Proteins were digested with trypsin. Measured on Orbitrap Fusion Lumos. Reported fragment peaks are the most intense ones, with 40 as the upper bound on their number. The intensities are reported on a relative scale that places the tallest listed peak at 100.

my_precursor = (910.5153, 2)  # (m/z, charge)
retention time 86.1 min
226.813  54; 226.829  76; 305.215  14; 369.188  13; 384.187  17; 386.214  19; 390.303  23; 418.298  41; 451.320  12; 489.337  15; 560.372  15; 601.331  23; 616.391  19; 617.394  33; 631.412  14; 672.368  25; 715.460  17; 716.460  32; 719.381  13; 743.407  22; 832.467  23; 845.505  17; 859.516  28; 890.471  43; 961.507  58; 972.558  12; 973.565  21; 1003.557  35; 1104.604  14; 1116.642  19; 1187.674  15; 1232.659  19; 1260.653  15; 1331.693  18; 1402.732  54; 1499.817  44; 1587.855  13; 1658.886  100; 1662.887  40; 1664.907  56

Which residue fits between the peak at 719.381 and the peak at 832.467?
The interval measures 113.086 and matches leucine or isoleucine (L/I), residue mass 113.084.

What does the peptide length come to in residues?
It has 14 residues.

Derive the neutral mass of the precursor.
1819.016 Da, calculated as (m/z − 1.00728) × 2.

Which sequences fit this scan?
[TMTpro]-IAAALDELGYIPNR (prob. 0.99)

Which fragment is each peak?
- tag ion, 305.215
- y3-NH3, 369.188
- y3, 386.214
- a1, 390.303
- b1, 418.298
- b2, 489.337
- b3, 560.372
- b4, 631.412
- y6, 719.381
- y7, 832.467
- b6, 859.516
- y8, 961.507
- y11, 1260.653
- y12, 1331.693
- y13, 1402.732
Probable co-eluting peptide: [TMTpro]-QALVEQMQPGSAALIFAAPEVTR (3+, m/z 911.16): y5 601.331, b3 617.394, y6 672.368, b4 716.460, y7 743.407, b5 845.505, y8 890.471, b6 973.565, y9 1003.557, b7 1104.604, y10 1116.642, y11 1187.674, b8 1232.659, y15 1499.817